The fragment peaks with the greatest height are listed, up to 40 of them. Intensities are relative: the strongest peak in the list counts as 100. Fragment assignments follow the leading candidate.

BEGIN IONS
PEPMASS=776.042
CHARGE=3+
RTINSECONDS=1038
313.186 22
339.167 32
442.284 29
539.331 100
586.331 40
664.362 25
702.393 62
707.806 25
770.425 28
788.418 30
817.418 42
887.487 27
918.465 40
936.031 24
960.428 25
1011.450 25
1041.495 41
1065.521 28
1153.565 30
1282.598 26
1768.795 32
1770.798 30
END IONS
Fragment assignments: 539.33 (y(5)) | 702.39 (y(6) +Y) | 817.42 (y(7) +D) | 918.47 (y(8) +T) | 1065.52 (y(9) +F) | 1768.80 (y(15)) | 313.19 (int(PSK))
Peptide: MIPSKPMC[Carbamidomethyl]VESFTDYPPLGR as its M+1 isotope
Assignment confidence: probable
Other contenders: none found
Chemical formula: C103H161N25O30S3
Intensity explained: 43%
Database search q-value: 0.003
Precursor neutral mass: 2325.104 Da (M+1 peak)
Order not fixed by the main ion series: M1-K5, P6-S11, P16-R20

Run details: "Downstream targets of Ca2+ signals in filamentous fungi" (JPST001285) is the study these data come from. The study asks how calcium signals in hyphae of the filamentous fungus Aspergillus nidulans are passed to downstream targets. GFP- or RFP-tagged calmodulin and the calmodulin-dependent kinases CmkA, CmkB and CmkC were immunoprecipitated, and co-precipitating proteins were identified by LC-MS/MS against an untagged wild type control. This dataset holds two runs from the CmkC pull-down. The protease used was trypsin. Run on Q Exactive, fragmented with HCD.